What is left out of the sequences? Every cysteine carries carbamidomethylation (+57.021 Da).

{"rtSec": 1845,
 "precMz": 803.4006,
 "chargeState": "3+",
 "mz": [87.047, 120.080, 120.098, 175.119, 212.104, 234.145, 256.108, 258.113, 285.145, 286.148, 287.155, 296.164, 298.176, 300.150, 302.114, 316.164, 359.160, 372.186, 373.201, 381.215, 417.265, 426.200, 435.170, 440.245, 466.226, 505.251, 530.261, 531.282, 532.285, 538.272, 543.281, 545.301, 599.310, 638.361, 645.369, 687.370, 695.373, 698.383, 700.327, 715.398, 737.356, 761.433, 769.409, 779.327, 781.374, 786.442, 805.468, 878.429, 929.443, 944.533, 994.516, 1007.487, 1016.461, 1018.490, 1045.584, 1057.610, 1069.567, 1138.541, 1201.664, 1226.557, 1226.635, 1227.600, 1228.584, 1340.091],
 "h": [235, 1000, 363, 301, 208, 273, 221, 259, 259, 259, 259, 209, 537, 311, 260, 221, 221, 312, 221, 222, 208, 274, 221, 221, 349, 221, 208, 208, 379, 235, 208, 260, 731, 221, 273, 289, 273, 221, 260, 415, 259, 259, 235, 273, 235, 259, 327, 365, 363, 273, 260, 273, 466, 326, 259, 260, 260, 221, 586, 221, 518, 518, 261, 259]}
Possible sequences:
* [Gln->pyro-Glu]-QIFIGGVAIGGDAPISTQSMTFSK 0.90
Molecular formula: C108H170N26O34S
Calculated mass: 2407.2093 Da
Precursor mass error: -12.2 ppm
Matched intensity: 21%
Bonds covered: 9 of 23
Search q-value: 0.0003
From protein: 4-hydroxy-3-methylbut-2-en-1-yl diphosphate synthase (flavodoxin) (ispG, O25342)
Protein positions: 10-33
Precursor neutral mass: 2407.180 Da
Fragment annotation:
ion	m/z
immonium F	120.080
y2	234.145
b3	372.186
y3	381.215
b6	599.310
b7	698.383
y6	700.327
b8	769.409
y8	929.443
y9	1016.461

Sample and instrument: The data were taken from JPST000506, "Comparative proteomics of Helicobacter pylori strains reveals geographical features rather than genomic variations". Conditions of this sample: organism: Helicobacter pylori. The digestion used trypsin.